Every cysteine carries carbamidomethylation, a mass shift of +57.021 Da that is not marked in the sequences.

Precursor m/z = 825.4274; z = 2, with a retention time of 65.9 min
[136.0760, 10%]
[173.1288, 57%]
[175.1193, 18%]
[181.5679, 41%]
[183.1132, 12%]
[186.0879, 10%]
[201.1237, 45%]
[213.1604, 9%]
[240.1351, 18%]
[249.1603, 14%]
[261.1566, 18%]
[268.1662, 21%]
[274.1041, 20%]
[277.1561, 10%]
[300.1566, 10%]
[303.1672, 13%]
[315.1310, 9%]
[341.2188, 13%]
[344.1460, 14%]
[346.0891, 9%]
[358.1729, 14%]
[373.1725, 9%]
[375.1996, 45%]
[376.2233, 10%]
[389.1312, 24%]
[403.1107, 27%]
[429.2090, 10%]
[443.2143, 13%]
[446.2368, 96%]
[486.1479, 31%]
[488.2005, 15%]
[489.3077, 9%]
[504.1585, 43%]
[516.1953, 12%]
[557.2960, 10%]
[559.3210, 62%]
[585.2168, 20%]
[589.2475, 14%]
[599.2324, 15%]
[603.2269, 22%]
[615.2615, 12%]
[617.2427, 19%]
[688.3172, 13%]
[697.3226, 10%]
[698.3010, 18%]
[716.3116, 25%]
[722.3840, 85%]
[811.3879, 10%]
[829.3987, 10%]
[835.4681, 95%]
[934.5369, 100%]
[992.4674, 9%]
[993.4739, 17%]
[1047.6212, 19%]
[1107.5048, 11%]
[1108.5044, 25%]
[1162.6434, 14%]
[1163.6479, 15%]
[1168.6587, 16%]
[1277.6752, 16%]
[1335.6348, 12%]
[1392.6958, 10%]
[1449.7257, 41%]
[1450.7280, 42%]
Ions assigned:
mz,ion
261.1566,y2 +NK
375.1996,y3 +N
446.2368,y4 +A
559.3210,y5 +I
722.3840,y6 +Y
835.4681,y7 +L
934.5369,y8 +V
1047.6212,y9 +I
1162.6434,y10 +D
1277.6752,y11 +D
1392.6958,y12 +D
1449.7257,y13 +G
201.1237,b2 +VT
373.1725,b4 +GD
488.2005,b5 +D
603.2269,b6 +D
716.3116,b7 +I
358.1729,y3-NH3
429.2090,y4-NH3
183.1132,b2-H2O
240.1351,b3-H2O
585.2168,b6-H2O
698.3010,b7-H2O
173.1288,a2
688.3172,a7
186.0879,int(AN)
213.1604,int(IV)
249.1603,int(LY-CO)
274.1041,int(TGD)
277.1561,int(LY)
344.1460,int(DDI)
346.0891,int(DDD)
376.2233,int(VLY)
389.1312,int(TGDD)
403.1107,int(GDDD)
443.2143,int(DDIV)
489.3077,int(IVLY)
136.0760,imm(Y)
1163.6479,y10 13C
1450.7280,y13 13C
Top hit: VTGDDDIVLYIANNK [high, 99%]
PTMs: none
Elemental formula: C72H116N18O26
Theoretical neutral mass: 1648.8308 Da
Matched intensity: 73%
Bond coverage: 12 of 14
Organism: Saccharomyces cerevisiae
Neutral mass: 1648.840 Da

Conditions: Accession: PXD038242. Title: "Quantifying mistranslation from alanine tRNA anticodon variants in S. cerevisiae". The sample is from Saccharomyces cerevisiae. Conditions of this sample: material: cells; medium: medium lacking leucine and uracil. The digestion used trypsin. The peptide ions were fragmented by HCD; the mass spectrometer was Orbitrap Eclipse.